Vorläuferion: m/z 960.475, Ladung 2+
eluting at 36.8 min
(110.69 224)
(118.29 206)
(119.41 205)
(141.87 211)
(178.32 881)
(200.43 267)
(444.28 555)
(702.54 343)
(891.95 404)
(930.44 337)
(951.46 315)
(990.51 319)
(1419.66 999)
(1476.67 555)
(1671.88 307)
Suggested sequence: HSSSHEIVLGENGEPLSK
Probability correct: 60%
Alternative assignments: another sequence or form, probability 40%
Neutral mass: 1918.935 Da
What each peak is:
444.28 y4
930.44 y9
891.95 y17++
990.51 b9
1476.67 b14
951.46 precursor-H2O++

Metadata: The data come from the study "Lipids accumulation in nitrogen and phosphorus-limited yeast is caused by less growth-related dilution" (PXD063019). Organisms in this study: Yarrowia lipolytica and Rhodotorula toruloides. Sample details: strain: IFO0880; material: cells; method: label-free data-dependent acquisition, Orbitrap Fusion Lumos. Cleavage enzyme: trypsin. Note that fragmentation was by HCD.